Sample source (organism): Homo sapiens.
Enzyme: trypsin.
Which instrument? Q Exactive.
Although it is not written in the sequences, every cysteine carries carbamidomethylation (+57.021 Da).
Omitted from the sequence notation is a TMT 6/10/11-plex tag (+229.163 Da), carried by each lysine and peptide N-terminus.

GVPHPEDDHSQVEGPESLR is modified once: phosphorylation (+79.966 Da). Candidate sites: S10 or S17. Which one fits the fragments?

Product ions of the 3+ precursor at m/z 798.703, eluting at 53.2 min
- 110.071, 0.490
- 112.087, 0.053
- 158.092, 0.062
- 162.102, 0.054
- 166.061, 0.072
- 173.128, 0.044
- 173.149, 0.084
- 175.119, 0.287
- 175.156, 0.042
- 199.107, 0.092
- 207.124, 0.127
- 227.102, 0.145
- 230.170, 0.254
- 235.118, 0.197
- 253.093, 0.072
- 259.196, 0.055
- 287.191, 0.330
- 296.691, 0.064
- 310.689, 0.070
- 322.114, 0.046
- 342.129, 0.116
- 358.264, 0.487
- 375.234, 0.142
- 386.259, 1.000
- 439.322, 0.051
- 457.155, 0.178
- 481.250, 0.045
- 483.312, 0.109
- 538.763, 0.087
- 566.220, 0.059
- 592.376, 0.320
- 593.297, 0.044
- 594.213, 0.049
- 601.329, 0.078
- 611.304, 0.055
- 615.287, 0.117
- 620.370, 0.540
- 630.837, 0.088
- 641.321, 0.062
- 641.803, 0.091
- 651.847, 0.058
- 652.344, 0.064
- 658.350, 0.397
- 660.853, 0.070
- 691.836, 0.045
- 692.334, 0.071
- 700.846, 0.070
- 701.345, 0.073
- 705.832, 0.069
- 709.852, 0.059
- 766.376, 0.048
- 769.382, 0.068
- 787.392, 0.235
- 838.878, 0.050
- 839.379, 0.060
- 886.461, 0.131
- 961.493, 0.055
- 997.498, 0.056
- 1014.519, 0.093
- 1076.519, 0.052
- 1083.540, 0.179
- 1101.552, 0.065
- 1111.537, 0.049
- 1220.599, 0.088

y3 at 375.234, y6 at 658.350 and y7 at 787.392 can be explained by S10 but not by S17. S10 carries the modification: GVPHPEDDHS[+79.9663]QVEGPESLR.

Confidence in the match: 99%
Ions assigned:
m/z 110.07: H immonium
m/z 112.09: R-17 immonium
m/z 158.09: y1-17
m/z 175.12: y1
m/z 199.11: int PE-28
m/z 207.12: int PH-28
m/z 227.10: int PE
m/z 230.17: tag ion
m/z 235.12: int PH
m/z 253.09: int DH
m/z 259.20: a1
m/z 287.19: b1
m/z 310.69: b4^2
m/z 342.13: int PED
m/z 358.26: a2
m/z 375.23: y3
m/z 386.26: b2
m/z 457.16: int PEDD
m/z 481.25: b7^2
m/z 483.31: b3
m/z 538.76: b8^2
m/z 592.38: a4
m/z 594.21: int PEDDH
m/z 601.33: y5
m/z 620.37: b4
m/z 641.32: y6-17
m/z 641.80: b10-98^2
m/z 658.35: y6
m/z 705.83: b11-98^2
m/z 769.38: y7-18
m/z 787.39: y7
m/z 838.88: y15-98^2
m/z 839.38: y15-98^2+i
m/z 886.46: y8
m/z 961.49: b7
m/z 997.50: y9-17
m/z 1014.52: y9
m/z 1076.52: b8
m/z 1083.54: y10-98
m/z 1220.60: y11-98